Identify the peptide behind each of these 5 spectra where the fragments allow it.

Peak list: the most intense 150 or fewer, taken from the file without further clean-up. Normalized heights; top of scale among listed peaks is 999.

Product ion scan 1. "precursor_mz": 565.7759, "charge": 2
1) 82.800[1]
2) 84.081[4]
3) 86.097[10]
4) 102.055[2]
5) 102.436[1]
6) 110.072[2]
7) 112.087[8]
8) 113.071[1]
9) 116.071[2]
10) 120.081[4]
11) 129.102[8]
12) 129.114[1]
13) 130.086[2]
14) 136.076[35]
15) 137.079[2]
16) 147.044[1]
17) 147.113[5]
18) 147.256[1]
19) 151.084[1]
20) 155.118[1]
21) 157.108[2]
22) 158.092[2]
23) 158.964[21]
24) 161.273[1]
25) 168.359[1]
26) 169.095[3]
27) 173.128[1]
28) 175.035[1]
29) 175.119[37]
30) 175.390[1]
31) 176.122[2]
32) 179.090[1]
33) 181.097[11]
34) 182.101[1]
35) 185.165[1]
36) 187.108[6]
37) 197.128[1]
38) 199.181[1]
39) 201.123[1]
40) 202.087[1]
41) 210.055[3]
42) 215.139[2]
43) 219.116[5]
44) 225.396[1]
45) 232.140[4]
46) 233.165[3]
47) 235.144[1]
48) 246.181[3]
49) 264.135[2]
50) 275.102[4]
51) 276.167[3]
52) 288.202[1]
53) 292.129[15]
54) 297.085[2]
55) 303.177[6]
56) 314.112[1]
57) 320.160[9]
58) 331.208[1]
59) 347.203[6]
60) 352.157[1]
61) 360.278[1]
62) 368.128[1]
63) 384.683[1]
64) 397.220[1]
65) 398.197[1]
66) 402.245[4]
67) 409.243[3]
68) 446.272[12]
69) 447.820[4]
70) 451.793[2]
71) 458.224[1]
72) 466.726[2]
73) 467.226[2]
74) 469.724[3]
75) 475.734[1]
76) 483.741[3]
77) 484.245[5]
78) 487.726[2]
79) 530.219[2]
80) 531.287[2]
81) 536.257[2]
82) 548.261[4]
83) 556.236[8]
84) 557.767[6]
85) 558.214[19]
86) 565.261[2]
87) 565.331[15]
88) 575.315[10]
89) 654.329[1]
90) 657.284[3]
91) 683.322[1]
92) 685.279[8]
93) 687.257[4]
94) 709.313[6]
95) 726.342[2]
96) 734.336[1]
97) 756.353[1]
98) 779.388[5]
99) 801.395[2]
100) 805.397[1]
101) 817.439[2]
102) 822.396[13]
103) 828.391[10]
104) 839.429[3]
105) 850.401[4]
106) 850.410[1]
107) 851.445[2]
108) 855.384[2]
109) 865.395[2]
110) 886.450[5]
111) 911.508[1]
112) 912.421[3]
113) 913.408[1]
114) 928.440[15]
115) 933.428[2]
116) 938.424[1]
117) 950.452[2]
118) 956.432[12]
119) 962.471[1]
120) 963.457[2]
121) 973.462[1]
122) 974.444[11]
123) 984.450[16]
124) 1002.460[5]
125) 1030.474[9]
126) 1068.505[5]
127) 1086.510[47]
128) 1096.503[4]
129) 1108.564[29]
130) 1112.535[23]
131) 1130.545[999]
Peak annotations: 175.119 y(1) +R, 276.167 y(2) +T, 347.203 y(3) +A, 446.272 y(4) +V, 575.315 y(5) +E, 726.342 y(6) +E(na), 839.429 y(7) +I, 484.245 y(8)++ +Q, 292.129 b(2) +YQ, 556.236 b(4) +IE(na), 685.279 b(5) +E, 855.384 b(7) +VA, 956.432 b(8) +T, 157.108 y(1)-H2O, 158.092 y(1)-NH3, 709.313 y(6)-NH3, 822.396 y(7)-NH3, 950.452 y(8)-NH3, 475.734 y(8)-NH3++, 275.102 b(2)-NH3, 938.424 b(8)-H2O, 264.135 a(2), 657.284 a(5), 928.440 a(8), 1130.545 parent, 86.097 Imm-L/I, 102.055 Imm-E, 112.087 Imm-R-NH3, 129.114 Imm-R, 136.076 Imm-Y, 137.079 Imm-Y isotope, 176.122 y(1) isotope
Match: YQIEEVATR with a sodium ion in place of a proton (+21.982 Da) (unlocalised)
P(correct): 40%
Competing matches: other - 60%

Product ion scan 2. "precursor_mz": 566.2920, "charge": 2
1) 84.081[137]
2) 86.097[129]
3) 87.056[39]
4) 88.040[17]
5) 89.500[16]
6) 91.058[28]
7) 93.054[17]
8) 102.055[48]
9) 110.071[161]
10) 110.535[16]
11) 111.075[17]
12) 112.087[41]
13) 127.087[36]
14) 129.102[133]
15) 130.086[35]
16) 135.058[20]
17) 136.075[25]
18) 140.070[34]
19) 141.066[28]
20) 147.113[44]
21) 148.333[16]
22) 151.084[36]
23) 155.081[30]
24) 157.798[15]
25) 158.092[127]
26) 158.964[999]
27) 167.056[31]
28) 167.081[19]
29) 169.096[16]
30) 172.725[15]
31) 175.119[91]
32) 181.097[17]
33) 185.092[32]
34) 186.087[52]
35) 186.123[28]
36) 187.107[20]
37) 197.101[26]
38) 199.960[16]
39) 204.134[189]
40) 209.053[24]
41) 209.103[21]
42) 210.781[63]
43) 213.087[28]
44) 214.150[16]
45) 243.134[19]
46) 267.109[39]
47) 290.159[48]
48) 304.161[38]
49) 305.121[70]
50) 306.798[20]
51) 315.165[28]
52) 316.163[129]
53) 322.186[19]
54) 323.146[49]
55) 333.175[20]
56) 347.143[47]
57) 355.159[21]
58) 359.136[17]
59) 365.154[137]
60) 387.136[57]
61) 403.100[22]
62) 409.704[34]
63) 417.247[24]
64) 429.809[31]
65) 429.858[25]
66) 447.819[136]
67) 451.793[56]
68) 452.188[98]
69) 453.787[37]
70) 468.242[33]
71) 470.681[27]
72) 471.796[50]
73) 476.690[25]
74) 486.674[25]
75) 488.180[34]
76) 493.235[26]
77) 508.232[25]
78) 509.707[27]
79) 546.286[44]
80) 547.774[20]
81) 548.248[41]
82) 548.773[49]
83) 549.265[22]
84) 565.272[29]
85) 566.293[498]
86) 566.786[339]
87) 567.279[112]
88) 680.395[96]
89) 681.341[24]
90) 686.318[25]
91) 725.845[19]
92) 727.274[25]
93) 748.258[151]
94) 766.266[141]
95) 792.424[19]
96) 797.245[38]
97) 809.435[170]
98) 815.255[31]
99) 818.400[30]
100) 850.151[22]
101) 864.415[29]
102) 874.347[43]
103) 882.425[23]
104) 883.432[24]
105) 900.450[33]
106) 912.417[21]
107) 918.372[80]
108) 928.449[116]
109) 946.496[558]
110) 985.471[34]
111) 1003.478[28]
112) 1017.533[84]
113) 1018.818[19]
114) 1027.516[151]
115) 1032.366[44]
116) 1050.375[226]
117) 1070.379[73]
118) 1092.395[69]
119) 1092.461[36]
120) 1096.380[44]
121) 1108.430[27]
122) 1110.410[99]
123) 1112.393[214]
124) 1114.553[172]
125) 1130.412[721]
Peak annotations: 147.113 y(1) +K, 204.134 y(2) +G, 355.159 y(3) +E(na), 468.242 y(4) +L, 680.395 y(6) +LV, 809.435 y(7) +E, 946.496 y(8) +H, 1017.533 y(9) +A, 186.087 b(2) +NA, 323.146 b(3) +H, 452.188 b(4) +E, 928.449 b(8), 985.471 b(9) +G, 493.235 b(9)++, 129.102 y(1)-H2O, 130.086 y(1)-NH3, 186.123 y(2)-H2O, 187.107 y(2)-NH3, 548.248 b(5)-NH3, 87.056 a(1), 158.092 a(2), 900.450 a(8), 566.293 parent++, 84.081 Imm-K-NH3, 86.097 Imm-L/I, 102.055 Imm-E, 110.071 Imm-H, 111.075 Imm-H isotope
Match: NAHELVLEGK with a sodium ion in place of a proton (+21.982 Da) (unlocalised)
P(correct): 90%
Protein's organism: Candidatus Nitrosocaldus

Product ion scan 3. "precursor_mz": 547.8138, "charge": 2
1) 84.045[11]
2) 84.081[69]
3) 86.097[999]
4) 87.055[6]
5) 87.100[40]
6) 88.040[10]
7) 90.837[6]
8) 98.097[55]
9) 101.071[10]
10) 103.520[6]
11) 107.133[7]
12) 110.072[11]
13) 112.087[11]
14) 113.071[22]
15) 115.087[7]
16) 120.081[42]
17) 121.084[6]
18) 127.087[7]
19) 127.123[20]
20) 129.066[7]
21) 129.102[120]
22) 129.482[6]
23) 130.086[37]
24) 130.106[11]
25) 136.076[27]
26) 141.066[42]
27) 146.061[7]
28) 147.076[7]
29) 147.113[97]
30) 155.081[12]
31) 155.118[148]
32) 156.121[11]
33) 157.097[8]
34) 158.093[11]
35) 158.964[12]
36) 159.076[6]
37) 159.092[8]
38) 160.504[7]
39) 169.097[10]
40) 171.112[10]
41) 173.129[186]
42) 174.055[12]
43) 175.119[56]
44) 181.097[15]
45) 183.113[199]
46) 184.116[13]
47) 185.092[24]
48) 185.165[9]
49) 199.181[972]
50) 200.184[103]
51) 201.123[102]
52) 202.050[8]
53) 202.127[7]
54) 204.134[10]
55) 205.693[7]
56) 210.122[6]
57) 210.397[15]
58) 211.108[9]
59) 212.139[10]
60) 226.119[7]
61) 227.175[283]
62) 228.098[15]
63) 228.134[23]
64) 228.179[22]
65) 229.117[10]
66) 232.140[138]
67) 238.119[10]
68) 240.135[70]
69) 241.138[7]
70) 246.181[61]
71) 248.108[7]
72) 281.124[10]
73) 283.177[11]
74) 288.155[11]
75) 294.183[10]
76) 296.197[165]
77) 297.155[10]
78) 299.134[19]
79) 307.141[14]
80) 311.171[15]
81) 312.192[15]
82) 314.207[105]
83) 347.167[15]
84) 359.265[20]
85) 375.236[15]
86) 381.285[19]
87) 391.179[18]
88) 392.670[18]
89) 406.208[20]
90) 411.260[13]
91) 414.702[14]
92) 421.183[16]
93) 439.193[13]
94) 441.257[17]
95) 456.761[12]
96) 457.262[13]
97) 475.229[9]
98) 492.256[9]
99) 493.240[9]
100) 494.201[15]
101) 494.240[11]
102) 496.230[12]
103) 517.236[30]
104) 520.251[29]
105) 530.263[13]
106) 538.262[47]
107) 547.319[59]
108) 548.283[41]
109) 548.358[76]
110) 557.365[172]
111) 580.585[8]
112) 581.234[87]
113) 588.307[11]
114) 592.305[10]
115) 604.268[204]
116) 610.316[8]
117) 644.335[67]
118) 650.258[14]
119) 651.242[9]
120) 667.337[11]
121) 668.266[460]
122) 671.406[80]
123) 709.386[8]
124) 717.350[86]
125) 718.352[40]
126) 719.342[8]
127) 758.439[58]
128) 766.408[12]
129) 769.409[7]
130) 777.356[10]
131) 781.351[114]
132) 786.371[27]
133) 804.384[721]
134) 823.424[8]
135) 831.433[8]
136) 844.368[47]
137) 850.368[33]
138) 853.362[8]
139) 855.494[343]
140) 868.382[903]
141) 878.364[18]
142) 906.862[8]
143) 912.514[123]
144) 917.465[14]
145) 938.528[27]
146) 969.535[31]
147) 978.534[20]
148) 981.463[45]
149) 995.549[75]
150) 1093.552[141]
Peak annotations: 147.113 y(1) +K, 246.181 y(2) +V, 359.265 y(3) +L, 557.365 y(5) +PT, 671.406 y(6) +N, 758.439 y(7) +S, 855.494 y(8) +P, 912.514 y(9) +G, 456.761 y(9)++, 969.535 y(10) +G, 183.113 b(2) +(+26)-VG, 240.135 b(3) +G, 538.262 b(6) +PSN, 129.102 y(1)-H2O, 130.086 y(1)-NH3, 406.208 b(5)-H2O, 520.251 b(6)-H2O, 719.342 b(8)-NH3, 831.433 b(9)-H2O, 98.097 a(1), 155.118 a(2), 212.139 a(3), 281.124 PSN-H2O internal, 294.183 PTL-H2O internal, 296.197 TLV-H2O internal, 299.134 PSN internal, 312.192 PTL internal, 314.207 TLV internal, 411.260 PTLV internal, 610.316 PSNPTL internal, 84.081 Imm-K-NH3, 86.097 Imm-L/I, 87.055 Imm-N, 87.100 Imm-L/I isotope, 130.106 y(1)-H2O isotope, 156.121 a(2) isotope, 184.116 b(2) isotope, 241.138 b(3) isotope, 457.262 y(9)++ isotope
Match: (+26)-VGGPSNPTLVK
P(correct): 55%
Competing matches: other - 45%

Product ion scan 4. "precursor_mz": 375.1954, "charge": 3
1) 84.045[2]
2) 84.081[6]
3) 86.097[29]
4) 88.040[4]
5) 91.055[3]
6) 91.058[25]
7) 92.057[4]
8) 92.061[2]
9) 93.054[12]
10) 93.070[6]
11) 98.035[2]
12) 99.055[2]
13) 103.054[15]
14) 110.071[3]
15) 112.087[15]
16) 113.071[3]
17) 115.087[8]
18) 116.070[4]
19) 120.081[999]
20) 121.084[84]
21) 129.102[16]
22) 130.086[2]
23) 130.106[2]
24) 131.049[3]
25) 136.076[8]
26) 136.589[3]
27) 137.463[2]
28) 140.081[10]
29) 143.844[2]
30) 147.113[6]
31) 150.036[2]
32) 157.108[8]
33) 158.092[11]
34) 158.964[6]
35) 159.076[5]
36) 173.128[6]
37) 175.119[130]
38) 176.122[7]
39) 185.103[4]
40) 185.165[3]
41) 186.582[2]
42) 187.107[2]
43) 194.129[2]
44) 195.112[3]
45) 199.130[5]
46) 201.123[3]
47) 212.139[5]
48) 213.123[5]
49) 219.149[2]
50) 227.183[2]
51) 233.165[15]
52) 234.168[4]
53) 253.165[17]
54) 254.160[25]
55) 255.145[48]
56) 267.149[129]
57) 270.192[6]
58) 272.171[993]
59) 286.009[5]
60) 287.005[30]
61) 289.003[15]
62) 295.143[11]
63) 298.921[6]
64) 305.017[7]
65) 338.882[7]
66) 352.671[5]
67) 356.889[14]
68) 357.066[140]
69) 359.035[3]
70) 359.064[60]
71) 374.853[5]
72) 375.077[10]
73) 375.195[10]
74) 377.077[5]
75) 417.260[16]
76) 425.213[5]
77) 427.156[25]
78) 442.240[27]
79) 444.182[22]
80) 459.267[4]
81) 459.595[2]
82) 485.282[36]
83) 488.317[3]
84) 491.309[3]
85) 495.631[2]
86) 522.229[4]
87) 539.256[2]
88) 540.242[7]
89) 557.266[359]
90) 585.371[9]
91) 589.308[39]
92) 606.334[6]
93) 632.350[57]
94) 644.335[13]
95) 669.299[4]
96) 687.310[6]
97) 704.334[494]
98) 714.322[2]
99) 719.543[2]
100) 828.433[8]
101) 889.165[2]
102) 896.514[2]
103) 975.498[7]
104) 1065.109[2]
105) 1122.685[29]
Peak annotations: 175.119 y(1) +R, 272.171 y(2) +P, 136.589 y(2)++, 828.433 y(7), 975.498 y(8) +F, 295.143 b(2) +FF, 157.108 y(1)-H2O, 158.092 y(1)-NH3, 254.160 y(2)-H2O, 255.145 y(2)-NH3, 267.149 a(2), 270.192 IR internal, 417.260 FIR internal, 442.240 IRGD internal, 444.182 RGDD internal, 86.097 Imm-L/I, 88.040 Imm-D, 112.087 Imm-R-NH3, 120.081 Imm-F, 121.084 Imm-F isotope, 176.122 y(1) isotope
Match: FFIRGDDPR with an M+1 precursor
P(correct): 50%
Competing matches: other - 50%

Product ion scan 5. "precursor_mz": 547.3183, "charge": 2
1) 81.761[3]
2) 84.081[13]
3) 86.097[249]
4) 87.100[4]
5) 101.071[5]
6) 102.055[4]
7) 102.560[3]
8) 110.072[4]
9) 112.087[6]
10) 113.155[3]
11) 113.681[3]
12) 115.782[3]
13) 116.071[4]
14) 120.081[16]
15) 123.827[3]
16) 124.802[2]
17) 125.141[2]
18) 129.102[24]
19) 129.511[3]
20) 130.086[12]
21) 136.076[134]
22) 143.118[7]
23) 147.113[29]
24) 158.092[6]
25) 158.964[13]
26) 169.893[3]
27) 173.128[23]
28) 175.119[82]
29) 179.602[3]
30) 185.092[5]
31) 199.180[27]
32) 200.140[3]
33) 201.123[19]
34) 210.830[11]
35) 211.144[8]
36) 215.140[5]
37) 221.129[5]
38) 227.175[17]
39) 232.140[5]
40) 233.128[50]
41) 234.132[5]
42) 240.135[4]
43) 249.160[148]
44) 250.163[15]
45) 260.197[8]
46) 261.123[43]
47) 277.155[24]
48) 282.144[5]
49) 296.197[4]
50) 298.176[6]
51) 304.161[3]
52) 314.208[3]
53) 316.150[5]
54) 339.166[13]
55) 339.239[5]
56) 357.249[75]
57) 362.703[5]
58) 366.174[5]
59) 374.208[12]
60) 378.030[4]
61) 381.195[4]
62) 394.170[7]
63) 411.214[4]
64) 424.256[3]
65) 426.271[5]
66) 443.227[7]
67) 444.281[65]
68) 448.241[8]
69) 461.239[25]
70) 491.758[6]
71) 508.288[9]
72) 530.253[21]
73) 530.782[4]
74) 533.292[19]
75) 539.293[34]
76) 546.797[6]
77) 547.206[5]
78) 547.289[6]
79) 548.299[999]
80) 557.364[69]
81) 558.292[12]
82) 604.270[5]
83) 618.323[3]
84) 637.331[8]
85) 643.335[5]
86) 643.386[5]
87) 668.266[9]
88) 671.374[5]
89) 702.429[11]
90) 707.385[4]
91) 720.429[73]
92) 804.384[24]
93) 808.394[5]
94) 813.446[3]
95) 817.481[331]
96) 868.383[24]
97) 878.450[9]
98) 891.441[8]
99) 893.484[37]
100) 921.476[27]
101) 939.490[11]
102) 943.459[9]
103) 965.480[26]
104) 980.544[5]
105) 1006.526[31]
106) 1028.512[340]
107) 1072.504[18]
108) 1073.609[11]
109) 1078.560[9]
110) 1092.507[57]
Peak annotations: 147.113 y(1) +K, 260.197 y(2) +L, 357.249 y(3) +P, 444.281 y(4) +S, 557.364 y(5) +I, 720.429 y(6) +Y, 817.481 y(7) +P, 980.544 y(8) +Y, 277.155 b(2) +IY, 374.208 b(3) +P, 129.102 y(1)-H2O, 130.086 y(1)-NH3, 339.239 y(3)-H2O, 426.271 y(4)-H2O, 249.160 a(2), 173.128 IS-CO internal, 185.092 SP internal, 201.123 IS internal, 211.144 PL internal, 233.128 YP-CO internal, 261.123 YP internal, 298.176 ISP internal, 461.239 PYIS internal, 558.292 PYISP internal, 671.374 PYISPL internal, 84.081 Imm-K-NH3, 86.097 Imm-L/I, 136.076 Imm-Y, 87.100 Imm-L/I isotope, 234.132 YP-CO internal isotope, 250.163 a(2) isotope
Match: IYPYISPLK
P(correct): 99%
Chemical formula: C55H84N10O13
Calculated monoisotopic mass: 1092.6219 Da
Error: +0.1 ppm
Matched intensity: 41%
Protein's organism: Candidatus Nitrosocaldus

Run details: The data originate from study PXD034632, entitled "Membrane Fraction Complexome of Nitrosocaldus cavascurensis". Organism of origin: Candidatus Nitrosocaldus cavascurensis. Membranes isolated by ultracentrifugation, solubilized with DDM, separated on 3-12% blue-native PAGE; bands excised, reduced, alkylated, trypsin digested, StageTip desalted; nanoLC (UltiMate 3000) Q Exactive HF-X, HCD, label-free. The peptides come from proteins digested with trypsin. These are deconvoluted peaks, so an ion of higher charge, the precursor included, can appear at its 1+ m/z.